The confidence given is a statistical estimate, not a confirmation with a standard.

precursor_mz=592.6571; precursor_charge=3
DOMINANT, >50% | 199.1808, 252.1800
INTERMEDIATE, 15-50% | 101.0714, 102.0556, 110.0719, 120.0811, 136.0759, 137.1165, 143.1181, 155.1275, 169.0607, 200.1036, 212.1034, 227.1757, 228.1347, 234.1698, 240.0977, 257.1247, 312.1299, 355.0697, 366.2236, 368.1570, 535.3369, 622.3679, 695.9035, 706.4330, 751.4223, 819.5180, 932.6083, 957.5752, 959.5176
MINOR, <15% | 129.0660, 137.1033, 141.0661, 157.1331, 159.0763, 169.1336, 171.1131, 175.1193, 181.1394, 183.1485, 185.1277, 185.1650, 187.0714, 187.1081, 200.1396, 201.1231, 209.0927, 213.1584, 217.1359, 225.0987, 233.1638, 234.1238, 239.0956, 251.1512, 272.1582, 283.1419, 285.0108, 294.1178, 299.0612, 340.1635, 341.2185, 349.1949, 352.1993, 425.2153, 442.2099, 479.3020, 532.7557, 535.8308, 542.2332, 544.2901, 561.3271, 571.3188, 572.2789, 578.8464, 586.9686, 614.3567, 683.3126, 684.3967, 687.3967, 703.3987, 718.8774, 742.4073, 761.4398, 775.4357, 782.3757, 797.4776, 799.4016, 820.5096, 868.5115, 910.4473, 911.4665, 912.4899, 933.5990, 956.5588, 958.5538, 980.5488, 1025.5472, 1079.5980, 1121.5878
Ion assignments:
252.1800 → y2
120.0811 → imm F
257.1247 → int GAQ
366.2236 → y3
110.0719 → imm H
819.5180 → y7
101.0714 → imm Q
368.1570 → b4-H2O
695.9035 → y12^2
751.4223 → y13-NH3^2
706.4330 → y6
155.1275 → y1
240.0977 → b3-H2O
169.0607 → b2-H2O
102.0556 → a1
137.1165 → y1-H2O
932.6083 → y8
234.1698 → y2-H2O
622.3679 → y11^2
312.1299 → int SSH
535.3369 → y9^2
187.0714 → b2
349.1949 → y3-NH3
479.3020 → y4
578.8464 → y10^2
294.1178 → int SSH-H2O
341.2185 → int LIN
159.0763 → a2
687.3967 → y12-NH3^2
425.2153 → int SSHL
Potential peptides:
#1 EGAQFSSHLINLLNPK(+8) (secure, 99%)
Modifications: a heavy SILAC label on K16 | Calculated monoisotopic mass: 1774.9457 Da | Mass error: +2.1 ppm | Cleavages seen: 12 of 15 | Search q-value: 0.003 | Source protein: Phospholipase A-2-activating protein (PLAA, Q9Y263) | Residues: 635-650

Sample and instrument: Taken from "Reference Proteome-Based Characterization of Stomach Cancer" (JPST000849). The biological source of the sample is Homo sapiens. Sample conditions: strain: SNU-1; material: cells; health: stomach cancer; fraction: fraction 7. The digest was prepared with trypsin. Run on Q Exactive, fragmented with HCD.